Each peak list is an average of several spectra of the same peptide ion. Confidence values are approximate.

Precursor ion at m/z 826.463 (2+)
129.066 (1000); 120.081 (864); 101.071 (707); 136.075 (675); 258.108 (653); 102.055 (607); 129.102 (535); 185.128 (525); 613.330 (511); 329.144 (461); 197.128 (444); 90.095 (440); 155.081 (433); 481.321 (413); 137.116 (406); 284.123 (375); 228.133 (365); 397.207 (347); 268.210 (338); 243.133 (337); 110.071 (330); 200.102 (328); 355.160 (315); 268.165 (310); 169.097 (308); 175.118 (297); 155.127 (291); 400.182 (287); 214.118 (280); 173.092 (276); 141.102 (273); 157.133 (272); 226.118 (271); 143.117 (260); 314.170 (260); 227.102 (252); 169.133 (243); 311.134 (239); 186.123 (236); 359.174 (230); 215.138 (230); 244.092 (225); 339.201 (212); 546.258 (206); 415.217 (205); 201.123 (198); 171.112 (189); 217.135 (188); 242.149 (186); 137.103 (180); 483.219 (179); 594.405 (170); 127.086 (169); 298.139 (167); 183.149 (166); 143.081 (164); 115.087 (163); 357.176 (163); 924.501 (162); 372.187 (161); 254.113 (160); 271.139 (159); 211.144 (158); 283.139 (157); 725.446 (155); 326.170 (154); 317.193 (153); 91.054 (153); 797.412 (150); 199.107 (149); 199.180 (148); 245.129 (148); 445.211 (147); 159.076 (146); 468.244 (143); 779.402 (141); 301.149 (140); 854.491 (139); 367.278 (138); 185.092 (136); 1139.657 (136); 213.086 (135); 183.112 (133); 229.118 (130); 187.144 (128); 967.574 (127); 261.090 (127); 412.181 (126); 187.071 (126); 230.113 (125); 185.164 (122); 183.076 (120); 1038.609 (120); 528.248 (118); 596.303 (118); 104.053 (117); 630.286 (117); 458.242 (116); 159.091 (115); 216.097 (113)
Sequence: GAEAALTALEMINVLK(+8) [firm]
Modified residues: a heavy SILAC label on K16
Elemental formula: C66[13C]6H126N16[15N]2O23S
Explained intensity: 32%
Order taken from the database: G1-A2
Peak identities: [(101.07, "a(2)"), (102.06, "immonium E"), (104.05, "immonium M"), (129.07, "b(2)"), (137.12, "y(1)-H2O"), (155.13, "y(1)"), (230.11, "a(3)"), (258.11, "b(3)"), (268.21, "y(2)"), (301.15, "a(4)"), (311.13, "b(4)-H2O"), (314.17, "int ALE"), (329.14, "b(4)"), (359.17, "int MIN"), (367.28, "y(3)"), (372.19, "a(5)"), (400.18, "b(5)"), (415.22, "int TALE"), (445.21, "int ALEM"), (458.24, "int MINV"), (481.32, "y(4)"), (594.41, "y(5)"), (596.30, "b(7)-H2O"), (725.45, "y(6)"), (854.49, "y(7)"), (967.57, "y(8)"), (1038.61, "y(9)"), (1139.66, "y(10)")]

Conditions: The sample is from Escherichia coli. Fragmentation method: HCD.